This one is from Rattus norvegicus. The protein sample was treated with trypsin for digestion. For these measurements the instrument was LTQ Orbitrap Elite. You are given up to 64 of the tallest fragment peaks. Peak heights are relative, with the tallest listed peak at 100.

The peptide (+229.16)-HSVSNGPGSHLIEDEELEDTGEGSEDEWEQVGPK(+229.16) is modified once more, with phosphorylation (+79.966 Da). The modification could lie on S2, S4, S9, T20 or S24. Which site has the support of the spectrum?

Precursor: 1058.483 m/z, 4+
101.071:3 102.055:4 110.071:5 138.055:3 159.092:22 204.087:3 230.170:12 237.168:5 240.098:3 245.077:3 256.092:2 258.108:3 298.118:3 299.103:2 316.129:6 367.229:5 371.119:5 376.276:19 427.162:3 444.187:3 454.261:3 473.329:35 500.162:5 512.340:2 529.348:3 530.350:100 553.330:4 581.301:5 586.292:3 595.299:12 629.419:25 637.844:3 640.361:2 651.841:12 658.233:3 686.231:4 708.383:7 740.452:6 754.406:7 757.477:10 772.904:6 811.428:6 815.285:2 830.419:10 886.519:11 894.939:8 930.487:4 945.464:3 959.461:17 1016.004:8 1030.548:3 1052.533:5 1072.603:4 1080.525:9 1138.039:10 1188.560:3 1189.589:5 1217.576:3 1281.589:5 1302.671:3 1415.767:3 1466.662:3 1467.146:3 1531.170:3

The signal assigned to b20++ at 1188.560 and b22++ at 1281.589 is compatible with S24 and not with T20. The modification must be on S24, not on S9, to fit b10++ at 595.299, b11++ at 651.841 and b16++ at 959.461. Fits S24, not S4: b10++ at 595.299, b11++ at 651.841 and b16++ at 959.461. The answer is S24, corresponding to (+229.16)-HSVSNGPGSHLIEDEELEDTGEGS(+79.97)EDEWEQVGPK(+229.16).

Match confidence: fairly high, 95%
Fragment annotation: 376.276: y1; 473.329: y2; 237.168: y2++; 530.350: y3; 629.419: y4; 757.477: y5; 886.519: y6; 1072.603: y7; 367.229: b1; 454.261: b2; 553.330: b3; 640.361: b4; 754.406: b5; 811.428: b6; 1052.533: b9; 1189.589: b10; 595.299: b10++; 1302.671: b11; 651.841: b11++; 1415.767: b12; 708.383: b12++; 772.904: b13++; 830.419: b14++; 894.939: b15++; 959.461: b16++; 1016.004: b17++; 1080.525: b18++; 1138.039: b19++; 1188.560: b20++; 1281.589: b22++; 512.340: y3-H2O; 740.452: y5-NH3; 586.292: b10-H2O++; 1466.662: b26-H3PO4++; 1531.170: b27-H3PO4++; 240.098: internal EQ-H2O; 245.077: internal ED; 258.108: internal EQ; 298.118: internal EW-H2O; 316.129: internal EW; 444.187: internal WEQ; 101.071: Imm-Q; 102.055: Imm-E; 110.071: Imm-H; 159.092: Imm-W; 230.170: tag ion